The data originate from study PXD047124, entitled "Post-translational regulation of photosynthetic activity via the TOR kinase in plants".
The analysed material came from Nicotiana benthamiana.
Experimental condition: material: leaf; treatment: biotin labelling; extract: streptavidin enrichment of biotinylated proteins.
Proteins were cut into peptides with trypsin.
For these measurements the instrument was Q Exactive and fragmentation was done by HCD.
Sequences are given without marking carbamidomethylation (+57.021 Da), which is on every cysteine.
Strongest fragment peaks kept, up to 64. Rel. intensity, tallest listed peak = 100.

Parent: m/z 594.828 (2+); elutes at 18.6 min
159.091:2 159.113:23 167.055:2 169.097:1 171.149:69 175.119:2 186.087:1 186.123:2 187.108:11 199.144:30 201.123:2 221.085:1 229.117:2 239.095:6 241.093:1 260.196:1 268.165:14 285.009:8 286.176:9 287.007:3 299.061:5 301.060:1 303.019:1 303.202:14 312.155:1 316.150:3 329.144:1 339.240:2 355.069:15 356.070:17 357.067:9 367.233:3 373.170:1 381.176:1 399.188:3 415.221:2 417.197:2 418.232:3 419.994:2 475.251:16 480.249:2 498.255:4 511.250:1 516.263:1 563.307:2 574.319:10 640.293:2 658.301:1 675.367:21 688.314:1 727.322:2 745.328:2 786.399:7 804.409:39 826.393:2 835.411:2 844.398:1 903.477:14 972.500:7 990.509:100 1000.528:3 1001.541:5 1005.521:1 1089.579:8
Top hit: VVSVETVGDGVK
Assignment confidence: almost certain
Modified residues: none; Molecular formula: C51H89N13O19; Explained intensity: 78%; Cleavages seen: 9 of 11; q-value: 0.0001
Identified fragments:
mz,ion
159.113,int VS-CO
169.097,int VS-H2O
171.149,a2
187.108,int VS
199.144,b2
201.123,int TV
229.117,int VE
268.165,b3-H2O
286.176,b3
303.202,y3
316.150,int SVE
329.144,int VGDG
367.233,b4-H2O
373.170,int TVGD
415.221,int VSVE
417.197,int SVET
418.232,y4
475.251,y5
574.319,y6
675.367,y7
786.399,y8-H2O
804.409,y8
903.477,y9
972.500,y10-H2O
990.509,y10
1089.579,y11